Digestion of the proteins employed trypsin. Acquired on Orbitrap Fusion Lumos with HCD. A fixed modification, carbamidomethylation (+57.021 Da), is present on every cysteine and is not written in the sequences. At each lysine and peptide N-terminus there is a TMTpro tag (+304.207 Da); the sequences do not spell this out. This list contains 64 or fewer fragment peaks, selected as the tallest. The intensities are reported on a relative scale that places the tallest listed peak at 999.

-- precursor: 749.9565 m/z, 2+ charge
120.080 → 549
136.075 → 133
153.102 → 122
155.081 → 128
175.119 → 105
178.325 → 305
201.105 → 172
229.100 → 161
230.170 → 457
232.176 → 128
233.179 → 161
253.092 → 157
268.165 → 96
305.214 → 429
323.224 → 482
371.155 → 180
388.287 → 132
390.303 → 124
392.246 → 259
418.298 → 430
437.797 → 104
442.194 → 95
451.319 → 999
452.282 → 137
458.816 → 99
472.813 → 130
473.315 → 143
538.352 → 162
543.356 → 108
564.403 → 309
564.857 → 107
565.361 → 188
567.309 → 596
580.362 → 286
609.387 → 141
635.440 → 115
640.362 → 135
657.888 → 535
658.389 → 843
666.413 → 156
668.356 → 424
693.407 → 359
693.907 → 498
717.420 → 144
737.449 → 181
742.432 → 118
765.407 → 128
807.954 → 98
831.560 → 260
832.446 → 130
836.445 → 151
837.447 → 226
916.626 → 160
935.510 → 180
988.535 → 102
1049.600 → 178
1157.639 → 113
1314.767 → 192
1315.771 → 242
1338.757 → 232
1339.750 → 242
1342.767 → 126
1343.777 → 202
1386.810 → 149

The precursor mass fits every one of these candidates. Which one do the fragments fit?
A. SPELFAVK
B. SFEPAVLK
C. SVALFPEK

Answer B: SFEPAVLK. b and y ion matches: 2 for A, 8 for B and 3 for C.

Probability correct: 0.99
Matched peaks: 120.080 [immonium F] | 268.165 [int(PAV)] | 305.214 [cleaved tag] | 392.246 [b1] | 451.319 [y1] | 564.403 [y2] | 640.362 [a3] | 668.356 [b3] | 765.407 [b4] | 831.560 [y5] | 836.445 [b5] | 935.510 [b6]